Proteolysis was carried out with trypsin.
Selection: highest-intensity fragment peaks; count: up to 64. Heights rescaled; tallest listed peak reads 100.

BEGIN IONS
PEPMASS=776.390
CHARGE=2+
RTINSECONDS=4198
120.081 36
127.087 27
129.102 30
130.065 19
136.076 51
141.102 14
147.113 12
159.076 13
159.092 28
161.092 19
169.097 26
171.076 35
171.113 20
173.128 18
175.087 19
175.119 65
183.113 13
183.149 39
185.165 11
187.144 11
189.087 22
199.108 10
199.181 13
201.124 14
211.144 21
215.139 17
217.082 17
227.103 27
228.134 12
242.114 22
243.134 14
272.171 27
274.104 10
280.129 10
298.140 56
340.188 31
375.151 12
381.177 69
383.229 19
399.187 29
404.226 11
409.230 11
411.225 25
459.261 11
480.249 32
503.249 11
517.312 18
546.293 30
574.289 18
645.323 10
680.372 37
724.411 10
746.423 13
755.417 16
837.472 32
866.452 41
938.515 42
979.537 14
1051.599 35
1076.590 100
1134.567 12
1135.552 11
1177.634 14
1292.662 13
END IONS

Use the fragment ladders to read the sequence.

Precursor: m/z 776.390; charge: 2+; neutral mass: 1550.765 Da.

Series: y; read from: C-terminus; start: water plus a proton (19.018):
y1 175.119: +156.101 = R
y3 404.226: +229.107 = possibly Q + T
y4 517.312: +113.086 = L/I
y5 680.372: +163.060 = Y
y6 866.452: +186.080 = W
y7 979.537: +113.085 = L/I
y8 1076.590: +97.053 = P
y9 1177.634: +101.044 = T
y10 1292.662: +115.028 = D
Interval from the last y ion to the full peptide (MH+): 259.11 = possibly C + R, or M + Q

The b ladder begins at 1.007 (a proton) and is read from the N-terminus:
b2 189.087: +188.080 = possibly G + M, or S + T
b? 375.151: +186.064 = possibly W, or A + D, or E + G

Joining the ladders at b 189.087 and y 1292.662: 71.03 = A

Reading, N- to C-terminus: <188.080>ADTPLWYL<229.107>R (unresolved stretches are given as masses). Any L could be I.

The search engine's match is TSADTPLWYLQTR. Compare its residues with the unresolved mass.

Gap 188.080 -> TS (188.080)
Gap 229.107 -> QT (229.106)
Its calculated mass is 1550.773 Da, and the precursor gives 1550.765.

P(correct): 0.90
Assignments: 136.076 (Imm-Y) | 159.092 (Imm-W) | 161.092 (a2+) | 171.076 (b2-H2O+) | 175.119 (y1+) | 189.087 (b2+) | 242.114 (b3-H2O+) | 274.104 (internal SAD) | 375.151 (b4+) | 404.226 (y3+) | 517.312 (y4+) | 680.372 (y5+) | 866.452 (y6+) | 979.537 (y7+) | 1076.590 (y8+) | 1177.634 (y9+) | 1292.662 (y10+)